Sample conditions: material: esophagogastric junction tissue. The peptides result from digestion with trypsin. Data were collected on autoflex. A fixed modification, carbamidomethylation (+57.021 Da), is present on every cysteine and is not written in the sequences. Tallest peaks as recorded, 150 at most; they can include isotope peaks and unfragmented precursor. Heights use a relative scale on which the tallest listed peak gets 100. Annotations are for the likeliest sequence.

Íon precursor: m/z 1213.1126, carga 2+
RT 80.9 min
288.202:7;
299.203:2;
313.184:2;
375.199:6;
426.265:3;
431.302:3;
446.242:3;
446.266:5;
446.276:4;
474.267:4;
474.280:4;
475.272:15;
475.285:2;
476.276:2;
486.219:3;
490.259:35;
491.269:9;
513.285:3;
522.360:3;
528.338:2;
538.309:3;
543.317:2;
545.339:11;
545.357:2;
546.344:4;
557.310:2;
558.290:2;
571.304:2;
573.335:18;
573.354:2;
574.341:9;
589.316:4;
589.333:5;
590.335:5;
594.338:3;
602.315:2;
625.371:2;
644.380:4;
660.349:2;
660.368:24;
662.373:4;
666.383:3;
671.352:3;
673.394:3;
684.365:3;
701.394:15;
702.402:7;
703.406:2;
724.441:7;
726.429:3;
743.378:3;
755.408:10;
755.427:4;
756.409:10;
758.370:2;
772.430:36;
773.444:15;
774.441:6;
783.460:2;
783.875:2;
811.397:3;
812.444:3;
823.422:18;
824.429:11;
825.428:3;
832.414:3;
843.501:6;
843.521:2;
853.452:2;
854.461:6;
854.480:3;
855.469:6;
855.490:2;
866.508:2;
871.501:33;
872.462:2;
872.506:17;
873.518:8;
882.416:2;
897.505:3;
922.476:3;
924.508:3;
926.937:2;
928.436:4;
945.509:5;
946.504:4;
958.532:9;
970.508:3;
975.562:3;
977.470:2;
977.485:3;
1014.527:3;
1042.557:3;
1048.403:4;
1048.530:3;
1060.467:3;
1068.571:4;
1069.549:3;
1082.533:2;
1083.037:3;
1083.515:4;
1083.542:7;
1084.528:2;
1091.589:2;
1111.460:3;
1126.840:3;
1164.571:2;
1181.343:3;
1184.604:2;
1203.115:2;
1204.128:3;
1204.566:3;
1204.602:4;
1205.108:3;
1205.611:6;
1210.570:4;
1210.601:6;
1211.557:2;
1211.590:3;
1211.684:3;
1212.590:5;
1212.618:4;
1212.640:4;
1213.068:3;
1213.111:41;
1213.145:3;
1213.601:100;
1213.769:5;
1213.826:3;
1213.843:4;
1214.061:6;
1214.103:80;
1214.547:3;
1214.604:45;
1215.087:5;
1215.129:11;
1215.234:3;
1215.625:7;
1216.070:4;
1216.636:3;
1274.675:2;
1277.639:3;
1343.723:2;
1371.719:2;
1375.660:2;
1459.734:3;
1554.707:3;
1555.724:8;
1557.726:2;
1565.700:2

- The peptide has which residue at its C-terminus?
  That is arginine (R).

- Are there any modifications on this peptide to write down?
  Nope.

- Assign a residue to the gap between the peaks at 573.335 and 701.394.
  Peak-to-peak difference 128.059; matches glutamine (Q), residue mass 128.059.

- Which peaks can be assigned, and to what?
  y2+ = 288.202; y4+ = 490.259; y5+ = 589.333; y6+ = 660.368; y7+ = 823.422; y8+ = 922.476; y9+ = 1082.533; y11+ = 1210.601; y14+ = 1554.707; y17++ = 926.937; b3+ = 375.199; b4+ = 474.267; b5+ = 573.335; b6+ = 701.394; b7+ = 772.430; b8+ = 871.501; b9+ = 958.532; b6-NH3+ = 684.365; b7-NH3+ = 755.408; b8-NH3+ = 854.480; b10-H2O+ = 1068.571; b10-NH3+ = 1069.549; a4+ = 446.276; a5+ = 545.339; a8+ = 843.501; p-NH3++ = 1204.602; p++ = 1213.111; NVV internal = 313.184; a5+ isotope = 546.344; b5+ isotope = 574.341; b6+ isotope = 702.402; b6+ 2nd isotope = 703.406; b7-NH3+ isotope = 756.409; y7+ isotope = 824.429; y7+ 2nd isotope = 825.428; b8-NH3+ isotope = 855.490; b8+ isotope = 872.506; p-NH3++ isotope = 1205.108; p-NH3++ 2nd isotope = 1205.611

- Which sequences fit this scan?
  #1 FLNVVQAVSQEGACVYAVSDLR (secure, 99%)

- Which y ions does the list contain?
  y2, y4, y5, y6, y7, y8, y9, y11, y14 and y17.

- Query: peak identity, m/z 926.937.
  The peak at m/z 926.937 comes from y17++, that is, the last 17 residues (QAVSQEGACVYAVSDLR), charge 2+.

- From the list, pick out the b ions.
  b3, b4, b5, b6, b7, b8 and b9.

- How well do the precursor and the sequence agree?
  theoretical_mz=1213.1126; error=0.0 ppm.